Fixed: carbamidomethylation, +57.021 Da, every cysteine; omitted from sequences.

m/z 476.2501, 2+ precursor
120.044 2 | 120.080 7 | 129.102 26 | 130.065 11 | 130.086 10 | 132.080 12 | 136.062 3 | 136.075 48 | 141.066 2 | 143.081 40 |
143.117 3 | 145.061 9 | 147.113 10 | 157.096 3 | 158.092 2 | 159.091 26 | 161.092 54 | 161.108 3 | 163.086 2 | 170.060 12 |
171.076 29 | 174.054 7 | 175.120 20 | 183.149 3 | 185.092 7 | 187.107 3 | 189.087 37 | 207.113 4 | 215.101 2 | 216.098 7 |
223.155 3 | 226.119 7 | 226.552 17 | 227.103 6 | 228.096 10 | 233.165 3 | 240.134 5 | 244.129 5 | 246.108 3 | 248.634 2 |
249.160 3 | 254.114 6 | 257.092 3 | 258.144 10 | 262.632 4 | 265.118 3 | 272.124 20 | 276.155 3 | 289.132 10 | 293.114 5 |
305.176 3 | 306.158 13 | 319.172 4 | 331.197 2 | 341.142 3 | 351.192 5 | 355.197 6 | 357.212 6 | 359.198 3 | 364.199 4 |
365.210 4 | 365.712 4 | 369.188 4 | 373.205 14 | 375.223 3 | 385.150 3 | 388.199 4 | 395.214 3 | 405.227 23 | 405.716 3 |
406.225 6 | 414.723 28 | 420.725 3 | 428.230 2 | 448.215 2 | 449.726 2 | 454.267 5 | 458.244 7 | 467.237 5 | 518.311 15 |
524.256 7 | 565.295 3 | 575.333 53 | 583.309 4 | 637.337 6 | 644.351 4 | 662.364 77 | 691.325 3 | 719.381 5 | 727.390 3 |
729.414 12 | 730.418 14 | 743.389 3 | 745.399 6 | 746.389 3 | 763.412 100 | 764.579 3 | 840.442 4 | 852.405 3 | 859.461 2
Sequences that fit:
* STTSGLVMR (99%)
Elemental formula: C38H70N12O14S
Calculated monoisotopic mass: 950.4855 Da
Explained intensity: 51%
Backbone bonds with an ion: 7 of 8
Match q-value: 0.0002
Observed mass: 950.486 Da
Order not fixed by the main ion series: S1-T2
Peak labels:
y1 175.12
y2 306.16
y3 405.23
y4 518.31
y5 575.33
y6 662.36
y7 763.41
b2 189.09
y1-NH3 158.09
y2-NH3 289.13
y3-NH3 388.20
y6-H2O 644.35
y7-H2O 745.40
y7-NH3 746.39
y7-H2O²⁺ 373.21
b2-H2O 171.08
b3-H2O 272.12
a2 161.09
internal-SG 145.06
internal-TSG-H2O 228.10
internal-SGL-H2O 240.13
internal-TSG 246.11
internal-SGL 258.14
internal-SGLV 357.21

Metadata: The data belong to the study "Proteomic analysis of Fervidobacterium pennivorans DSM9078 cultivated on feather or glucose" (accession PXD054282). The biological source of the sample is Fervidobacterium pennivorans DSM 9078. The sample: strain: DSM 9078; genome: CP003260. Proteins were digested with trypsin. Measured on Orbitrap Exploris 480.